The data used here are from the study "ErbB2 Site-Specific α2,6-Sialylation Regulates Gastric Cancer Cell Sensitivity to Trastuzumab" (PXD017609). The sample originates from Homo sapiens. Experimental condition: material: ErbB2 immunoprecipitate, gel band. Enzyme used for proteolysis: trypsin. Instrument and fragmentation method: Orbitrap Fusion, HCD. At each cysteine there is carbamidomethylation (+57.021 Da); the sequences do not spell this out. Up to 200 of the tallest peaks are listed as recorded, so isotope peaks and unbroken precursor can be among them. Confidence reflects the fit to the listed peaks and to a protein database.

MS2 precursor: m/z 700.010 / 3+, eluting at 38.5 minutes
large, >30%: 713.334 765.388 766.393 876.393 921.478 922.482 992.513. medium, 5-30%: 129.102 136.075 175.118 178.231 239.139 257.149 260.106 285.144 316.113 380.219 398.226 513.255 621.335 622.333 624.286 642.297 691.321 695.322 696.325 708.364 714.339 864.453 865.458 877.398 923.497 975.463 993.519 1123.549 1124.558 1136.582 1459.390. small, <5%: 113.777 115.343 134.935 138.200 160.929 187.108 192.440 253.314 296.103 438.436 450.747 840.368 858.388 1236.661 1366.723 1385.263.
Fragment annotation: immonium Y 136.075, y1 175.118, int(VS) 187.108, a2 257.149, int(MAG) 260.106, b2 285.144, int(DEA) 316.113, b3-H2O 380.219, b3 398.226, b4 513.255, y5 621.335, y5 isotope 622.333, b5-H2O 624.286, b5 642.297, b6-H2O 695.322, y6 708.364, b6 713.334, b6 isotope 714.339, y7 765.388, y7 isotope 766.393, b7-H2O 858.388, y8 864.453, y8 isotope 865.458, b7 876.393, b7 isotope 877.398, y9 921.478, y9 isotope 922.482, b8 975.463, y10 992.513, y10 isotope 993.519, y11 1123.549, y11 isotope 1124.558
Call: [+42.0106]-EILDEAYVMAGVGSPYVSR (fairly high)
Modifications: acetylation on the N-terminus | Molecular formula: C93H144N22O31S | Matched intensity: 85% | Cleavages seen: 14 of 18 | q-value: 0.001